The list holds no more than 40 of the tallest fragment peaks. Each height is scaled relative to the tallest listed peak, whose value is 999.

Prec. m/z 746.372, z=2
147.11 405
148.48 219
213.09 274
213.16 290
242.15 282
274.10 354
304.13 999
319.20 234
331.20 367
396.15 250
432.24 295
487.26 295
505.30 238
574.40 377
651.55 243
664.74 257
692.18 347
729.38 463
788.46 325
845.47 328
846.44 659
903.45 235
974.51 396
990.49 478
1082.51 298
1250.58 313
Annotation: 147.11 y1, 319.20 y3, 505.30 y5, 788.46 y8, 845.47 y9, 974.51 y10, 1250.58 y12, 242.15 b2
Possible sequences:
- LQEM[Oxidation]EGPSVSVTAK (prob. 99%)
Mods: oxidation on M4
Theoretical neutral mass: 1490.7287 Da
Intensity explained: 27%
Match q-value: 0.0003
Protein: Collagen alpha-1(XIV) chain (COL14A1, E1BA17)
Protein positions: 1000-1013
Measured neutral mass: 1490.729 Da
Residues whose order the peaks leave open: L1-Q2, E3-M4, P7-V9, S10-V11, T12-A13

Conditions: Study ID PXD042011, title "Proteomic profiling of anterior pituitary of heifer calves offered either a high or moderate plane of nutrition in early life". The material is from Bos taurus. Recorded for this sample: material: anterior pituitary; time: 21 weeks of age. enzyme=trypsin. MS2 spectra: HCD, acquired on Q Exactive HF.